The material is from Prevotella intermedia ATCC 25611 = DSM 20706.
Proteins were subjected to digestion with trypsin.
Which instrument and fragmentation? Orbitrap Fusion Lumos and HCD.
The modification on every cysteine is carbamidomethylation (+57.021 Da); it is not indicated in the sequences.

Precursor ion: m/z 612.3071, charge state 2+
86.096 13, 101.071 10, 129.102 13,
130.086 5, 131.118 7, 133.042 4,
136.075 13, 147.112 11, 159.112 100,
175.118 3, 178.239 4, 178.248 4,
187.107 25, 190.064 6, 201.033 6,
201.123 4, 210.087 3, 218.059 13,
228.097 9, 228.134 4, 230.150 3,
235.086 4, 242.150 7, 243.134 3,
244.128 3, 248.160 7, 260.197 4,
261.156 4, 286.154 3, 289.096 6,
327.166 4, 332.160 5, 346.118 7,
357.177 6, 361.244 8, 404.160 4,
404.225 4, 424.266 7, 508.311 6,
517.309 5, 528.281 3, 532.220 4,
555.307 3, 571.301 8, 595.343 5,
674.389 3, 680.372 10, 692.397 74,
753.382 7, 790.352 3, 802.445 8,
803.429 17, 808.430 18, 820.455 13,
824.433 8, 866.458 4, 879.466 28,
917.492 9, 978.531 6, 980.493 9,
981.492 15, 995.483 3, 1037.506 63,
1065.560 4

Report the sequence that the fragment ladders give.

Precursor m/z 612.3071 at 2+ works out to 1222.600 Da neutral mass.

The y ladder begins at 19.018 (water plus a proton) and is read from the C-terminus:
y1 147.112: +128.094 = K
y2 248.160: +101.048 = T
y3 361.244: +113.084 = L/I
y4 508.311: +147.067 = F
y5 595.343: +87.032 = S
y6 692.397: +97.054 = P
y7 820.455: +128.058 = Q
y8 980.493: +160.038 = C(+57.02)
y9 1037.506: +57.013 = G
Difference between MH+ and the last y ion: 186.10 = a gap that fits S + V (order open)

b ions in order from the N-terminus, measured from a proton (1.007):
b2 187.107: +186.100 = a gap that fits S + V (order open)
b3 244.128: +57.021 = G
b4 404.160: +160.032 = C(+57.02)
b5 532.220: +128.060 = Q

Together the steps give (186.100 Da)GCQPSFLTK, with each open stretch written as its mass. L stands for leucine or isoleucine, which have the same mass.

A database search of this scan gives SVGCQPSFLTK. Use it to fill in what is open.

- SV: calculated 186.100, observed 186.100
Peptide mass: 1222.602 Da (calculated).

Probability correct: 99%
Explained peaks: immonium L/I (86.10); immonium Q (101.07); y1-H2O+ (129.10); y1-NH3+ (130.09); immonium C(cam) (133.04); y1+ (147.11); a2+ (159.11); b2+ (187.11); int(GC-CO) (190.06); int(GC) (218.06); y2-H2O+ (230.15); b3+ (244.13); y2+ (248.16); int(CQ) (289.10); int(PSF) (332.16); int(GCQ) (346.12); y3+ (361.24); b4+ (404.16); y4+ (508.31); b5+ (532.22); y5+ (595.34); y6-H2O+ (674.39); y6+ (692.40); y7-H2O+ (802.45); y7-NH3+ (803.43); y7+ (820.46); y8+ (980.49); y9+ (1037.51)